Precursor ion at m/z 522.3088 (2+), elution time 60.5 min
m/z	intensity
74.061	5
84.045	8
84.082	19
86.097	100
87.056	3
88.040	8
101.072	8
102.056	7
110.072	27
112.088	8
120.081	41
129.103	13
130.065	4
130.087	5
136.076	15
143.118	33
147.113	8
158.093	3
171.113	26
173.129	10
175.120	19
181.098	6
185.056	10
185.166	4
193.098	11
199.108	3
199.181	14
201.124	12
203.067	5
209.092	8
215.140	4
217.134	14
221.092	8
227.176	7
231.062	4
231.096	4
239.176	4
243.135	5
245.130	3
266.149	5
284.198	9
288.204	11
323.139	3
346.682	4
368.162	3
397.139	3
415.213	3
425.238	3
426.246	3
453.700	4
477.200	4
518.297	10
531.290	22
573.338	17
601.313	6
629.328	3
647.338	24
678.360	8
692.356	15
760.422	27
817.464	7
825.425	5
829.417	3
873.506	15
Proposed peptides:
#1 AVILETELR: secure
Modified residues: none; Chemical formula: C46H82N12O15; Monoisotopic mass: 1042.6023 Da; Share of listed intensity explained: 43%; Bond coverage: 6 of 8; Protein match: Glucocorticoid modulatory element-binding protein 1 (GMEB1, Q9Y692); Position in protein: 539-547; Species: Homo sapiens; Residues whose order the peaks leave open: A1-V2, T6-E7
Ions assigned: immonium T at 74.06; immonium E-H2O at 84.05; immonium L/I at 86.10; immonium E at 102.06; immonium R-NH3 at 112.09; a2 at 143.12; y1-NH3 at 158.09; b2 at 171.11; y1 at 175.12; b3 at 284.20; y2 at 288.20; y4 at 518.30; y5-H2O at 629.33; y5 at 647.34; y6 at 760.42; y7 at 873.51
Probably mixed in: GYFFPTSAR [z=2] - b2 at 221.09; b3 at 368.16; y5 at 531.29; y6 at 678.36; y7 at 825.43

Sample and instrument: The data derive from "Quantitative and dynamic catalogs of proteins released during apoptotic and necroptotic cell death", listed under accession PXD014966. Species of origin: Homo sapiens. Sample conditions: time: 7 h; method: label-free. Enzyme: trypsin. The method of fragmentation was HCD.